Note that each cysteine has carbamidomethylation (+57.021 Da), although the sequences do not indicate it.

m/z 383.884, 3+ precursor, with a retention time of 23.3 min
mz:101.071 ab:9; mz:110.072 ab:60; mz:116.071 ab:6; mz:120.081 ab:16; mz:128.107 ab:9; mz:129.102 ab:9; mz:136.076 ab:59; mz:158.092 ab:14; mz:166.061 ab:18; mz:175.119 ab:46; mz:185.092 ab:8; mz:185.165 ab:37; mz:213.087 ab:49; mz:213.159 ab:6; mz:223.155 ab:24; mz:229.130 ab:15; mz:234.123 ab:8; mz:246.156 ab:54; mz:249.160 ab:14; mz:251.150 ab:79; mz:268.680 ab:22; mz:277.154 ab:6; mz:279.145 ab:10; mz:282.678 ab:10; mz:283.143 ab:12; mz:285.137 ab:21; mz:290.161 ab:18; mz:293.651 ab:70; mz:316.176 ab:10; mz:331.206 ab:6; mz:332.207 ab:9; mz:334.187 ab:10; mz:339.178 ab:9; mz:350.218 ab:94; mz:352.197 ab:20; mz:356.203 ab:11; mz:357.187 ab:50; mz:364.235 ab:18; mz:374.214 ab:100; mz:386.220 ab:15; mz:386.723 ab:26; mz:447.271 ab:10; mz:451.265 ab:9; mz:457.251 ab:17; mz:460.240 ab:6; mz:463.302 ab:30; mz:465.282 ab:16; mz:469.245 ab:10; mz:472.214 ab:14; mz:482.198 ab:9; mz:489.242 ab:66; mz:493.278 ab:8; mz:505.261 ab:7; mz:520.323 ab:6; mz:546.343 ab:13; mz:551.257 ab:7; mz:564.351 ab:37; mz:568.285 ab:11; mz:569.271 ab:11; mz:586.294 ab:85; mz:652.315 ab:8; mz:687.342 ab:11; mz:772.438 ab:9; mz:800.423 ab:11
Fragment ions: [(175.12, "y1"), (246.16, "y2"), (374.21, "y3"), (489.24, "y4"), (586.29, "y5"), (293.65, "y5²⁺"), (687.34, "y6"), (800.42, "y7"), (469.25, "y8²⁺"), (213.16, "b2"), (350.22, "b3"), (463.30, "b4"), (564.35, "b5"), (282.68, "b5²⁺"), (331.21, "b6²⁺"), (158.09, "y1-NH3"), (229.13, "y2-NH3"), (356.20, "y3-H2O"), (357.19, "y3-NH3"), (472.21, "y4-NH3"), (568.29, "y5-H2O"), (569.27, "y5-NH3"), (285.14, "y5-NH3²⁺"), (460.24, "y8-H2O²⁺"), (332.21, "b3-H2O"), (546.34, "b5-H2O"), (185.17, "a2"), (185.09, "internal PD-CO"), (213.09, "internal PD"), (223.16, "internal IH-CO"), (251.15, "internal IH"), (334.19, "internal HIT-H2O"), (352.20, "internal HIT"), (364.24, "internal IHI"), (465.28, "internal IHIT"), (101.07, "imm. Q"), (110.07, "imm. H")]
Proposed sequence: VIHITPDQAR
Est. probability: 99%
Theoretical neutral mass: 1148.6302 Da; Intensity explained: 76%; Residues whose order the peaks leave open: V1-I2

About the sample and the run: Derived from Toxoplasma gondii RH. Recorded for this sample: strain: RH Δku80 TATi; material: tachyzoites; treatment: biotin; dose: 150 µM; time: 24 h; medium: ED1 medium in human foreskin fibroblasts; extract: streptavidin pulldown. The sample was digested using trypsin. For these measurements the instrument was Q Exactive.